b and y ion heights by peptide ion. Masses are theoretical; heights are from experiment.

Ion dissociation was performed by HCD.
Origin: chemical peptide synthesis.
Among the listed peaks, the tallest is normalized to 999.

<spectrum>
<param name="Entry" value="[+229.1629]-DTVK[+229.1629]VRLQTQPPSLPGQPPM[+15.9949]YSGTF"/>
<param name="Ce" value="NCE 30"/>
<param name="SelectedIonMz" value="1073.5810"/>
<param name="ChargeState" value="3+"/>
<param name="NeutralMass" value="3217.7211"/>
<peak_mz>166.086 267.134 345.197 446.245 545.313 574.251 699.945 750.469 814.498 818.339 863.025 902.571 911.551 915.392 955.067 1001.640 1011.609 1060.136 1088.646 1152.676 1197.525 1201.202 1591.746 1627.990</peak_mz>
<h>20 20 40 10 10 40 20 30 330 50 70 20 20 519 250 10 529 10 150 999 80 10 10 50</h>
<label>"y_1" "y_2" "b_1" "b_2" "b_3" "y_5" "b_8(2+)" "b_9(2+)" "b_10(2+)" "y_7" "b_11(2+)" "b_4" "b_12(2+)" "y_8" "b_13(2+)" "b_5" "b_14(2+)" "b_15(2+)" "b_16(2+)" "b_17(2+)" "y_11" "b_18(2+)" "y_15" "b_10"</label>
</spectrum>

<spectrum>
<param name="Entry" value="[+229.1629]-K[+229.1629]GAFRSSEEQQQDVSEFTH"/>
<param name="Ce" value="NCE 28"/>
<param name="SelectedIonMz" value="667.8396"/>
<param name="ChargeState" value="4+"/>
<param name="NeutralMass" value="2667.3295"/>
<peak_mz>156.077 257.124 294.218 360.172 404.193 441.259 484.273 526.960 533.235 569.646 612.332 620.267 650.674 661.385 683.697 712.708 719.336 725.906 755.722 789.936 804.745 834.363 838.427 853.965 917.994 962.421 975.508 1025.042 1068.558 1090.480 1133.079</peak_mz>
<h>729 280 10 20 90 50 110 180 30 370 300 180 999 30 300 200 120 100 300 150 120 140 170 140 40 40 110 80 30 10 110</h>
<label>"y_1" "y_2" "b_1(2+)" "y_6(2+)" "y_3" "b_8(3+)" "b_9(3+)" "b_10(3+)" "y_4" "b_11(3+)" "b_12(3+)" "y_5" "b_13(3+)" "b_8(2+)" "b_14(3+)" "b_15(3+)" "y_6" "b_9(2+)" "b_16(3+)" "b_10(2+)" "b_17(3+)" "y_7" "b_18(3+)" "b_11(2+)" "b_12(2+)" "y_8" "b_13(2+)" "b_14(2+)" "b_15(2+)" "y_9" "b_16(2+)"</label>
</spectrum>

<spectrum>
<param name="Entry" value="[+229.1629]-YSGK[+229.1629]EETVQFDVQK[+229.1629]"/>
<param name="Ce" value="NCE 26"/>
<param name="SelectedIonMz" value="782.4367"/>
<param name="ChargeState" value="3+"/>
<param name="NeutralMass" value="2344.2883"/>
<peak_mz>376.276 393.234 447.776 480.266 497.282 504.334 512.297 576.819 603.403 627.343 676.877 718.430 740.906 814.440 865.498 871.954 921.488 933.522 977.038 985.517 993.557 1092.625 1193.673 1322.715 1352.746</peak_mz>
<h>230 102 26 51 26 282 128 359 538 307 563 307 845 333 333 999 256 77 205 154 230 77 102 51 51</h>
<label>"y_1" "b_1" "b_4(2+)" "b_2" "y_6(2+)" "y_2" "b_5(2+)" "b_6(2+)" "y_3" "b_7(2+)" "b_8(2+)" "y_4" "b_9(2+)" "b_10(2+)" "y_5" "b_11(2+)" "b_12(2+)" "y_12(2+)" "y_13(2+)" "b_13(2+)" "y_6" "y_7" "y_8" "y_9" "b_8"</label>
</spectrum>

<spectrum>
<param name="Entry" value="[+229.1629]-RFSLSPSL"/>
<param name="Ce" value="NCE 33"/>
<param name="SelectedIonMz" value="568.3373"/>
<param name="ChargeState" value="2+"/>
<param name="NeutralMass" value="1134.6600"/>
<peak_mz>132.102 219.134 316.187 367.232 386.271 403.219 410.748 459.274 502.790 516.303 533.340 603.335 620.372 733.456 820.488 917.541 1004.573</peak_mz>
<h>90 170 999 90 70 180 539 240 929 20 40 90 50 140 500 30 90</h>
<label>"y_1" "y_2" "y_3" "b_4(2+)" "b_1" "y_4" "b_5(2+)" "b_6(2+)" "b_7(2+)" "y_5" "b_2" "y_6" "b_3" "b_4" "b_5" "b_6" "b_7"</label>
</spectrum>

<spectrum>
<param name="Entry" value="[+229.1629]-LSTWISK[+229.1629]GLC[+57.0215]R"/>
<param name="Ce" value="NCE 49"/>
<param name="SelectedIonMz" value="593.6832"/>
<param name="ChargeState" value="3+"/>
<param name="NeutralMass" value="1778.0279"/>
<peak_mz>175.119 335.150 343.254 430.286 431.760 448.234 475.276 505.255 531.334 531.818 624.858 637.897 666.408 675.382 717.413 718.898 830.497 917.529 949.545 1062.629 1436.788</peak_mz>
<h>849 170 639 679 70 70 50 320 999 50 50 90 130 40 430 110 150 90 170 120 50</h>
<label>"y_1" "y_2" "b_1" "b_2" "y_5(2+)" "y_3" "y_6(2+)" "y_4" "b_3" "y_7(2+)" "y_8(2+)" "b_7(2+)" "b_8(2+)" "y_9(2+)" "b_4" "y_10(2+)" "b_5" "b_6" "y_6" "y_7" "y_10"</label>
</spectrum>

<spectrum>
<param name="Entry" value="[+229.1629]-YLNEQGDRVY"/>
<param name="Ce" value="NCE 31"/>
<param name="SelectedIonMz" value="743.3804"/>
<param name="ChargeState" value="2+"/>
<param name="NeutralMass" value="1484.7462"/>
<peak_mz>182.081 281.150 393.234 437.251 506.318 552.278 603.309 609.299 620.361 652.843 737.358 749.403 866.400 877.462 934.483 980.443 1049.510 1093.527</peak_mz>
<h>90 70 579 869 370 20 999 120 350 220 430 609 100 340 90 290 549 450</h>
<label>"y_1" "y_2" "b_1" "y_3" "b_2" "y_4" "b_8(2+)" "y_5" "b_3" "b_9(2+)" "y_6" "b_4" "y_7" "b_5" "b_6" "y_8" "b_7" "y_9"</label>
</spectrum>

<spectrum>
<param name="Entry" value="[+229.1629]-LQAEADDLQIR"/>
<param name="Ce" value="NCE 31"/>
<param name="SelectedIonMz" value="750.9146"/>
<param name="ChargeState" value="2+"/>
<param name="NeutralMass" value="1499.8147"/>
<peak_mz>175.119 288.203 343.254 416.262 471.313 529.346 542.350 644.373 671.393 759.400 830.437 857.457 959.479 972.484 1030.516 1085.568 1158.575 1213.626 1326.710</peak_mz>
<h>310 50 430 40 290 999 140 579 270 40 190 500 120 989 260 180 370 230 120</h>
<label>"y_1" "y_2" "b_1" "y_3" "b_2" "y_4" "b_3" "y_5" "b_4" "y_6" "y_7" "b_6" "y_8" "b_7" "y_9" "b_8" "y_10" "b_9" "b_10"</label>
</spectrum>

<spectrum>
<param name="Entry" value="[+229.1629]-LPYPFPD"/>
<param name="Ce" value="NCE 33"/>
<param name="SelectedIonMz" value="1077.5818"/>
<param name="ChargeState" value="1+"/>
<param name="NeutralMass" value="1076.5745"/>
<peak_mz>231.098 343.254 378.166 440.307 475.219 603.370 638.282 700.423 735.335 847.492</peak_mz>
<h>969 999 90 230 380 779 140 40 240 260</h>
<label>"y_2" "b_1" "y_3" "b_2" "y_4" "b_3" "y_5" "b_4" "y_6" "b_5"</label>
</spectrum>

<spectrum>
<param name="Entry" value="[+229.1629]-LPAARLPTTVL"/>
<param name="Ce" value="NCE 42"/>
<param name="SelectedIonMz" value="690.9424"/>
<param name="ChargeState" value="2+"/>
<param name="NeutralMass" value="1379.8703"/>
<peak_mz>132.102 231.170 332.218 343.254 369.745 426.287 440.307 511.344 525.337 530.318 575.861 582.381 625.395 643.403 738.482 799.504 870.541 941.578 1038.631</peak_mz>
<h>20 190 10 999 310 30 30 180 30 90 70 100 30 20 20 20 20 30 659</h>
<label>"y_1" "y_2" "y_3" "b_1" "b_5(2+)" "b_6(2+)" "b_2" "b_3" "b_8(2+)" "y_5" "b_9(2+)" "b_4" "b_10(2+)" "y_6" "b_5" "y_7" "y_8" "y_9" "y_10"</label>
</spectrum>

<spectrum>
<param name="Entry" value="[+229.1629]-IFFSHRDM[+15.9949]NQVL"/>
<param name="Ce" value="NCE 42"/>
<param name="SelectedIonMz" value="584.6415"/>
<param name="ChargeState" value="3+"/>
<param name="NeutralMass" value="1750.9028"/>
<peak_mz>132.102 231.170 343.254 431.245 490.323 509.295 566.809 637.391 640.326 697.348 724.423 761.377 861.482 1115.526</peak_mz>
<h>280 130 929 50 999 130 679 370 190 360 240 70 40 30</h>
<label>"y_1" "y_2" "b_1" "b_5(2+)" "b_2" "b_6(2+)" "b_7(2+)" "b_3" "b_8(2+)" "b_9(2+)" "b_4" "b_10(2+)" "b_5" "y_9"</label>
</spectrum>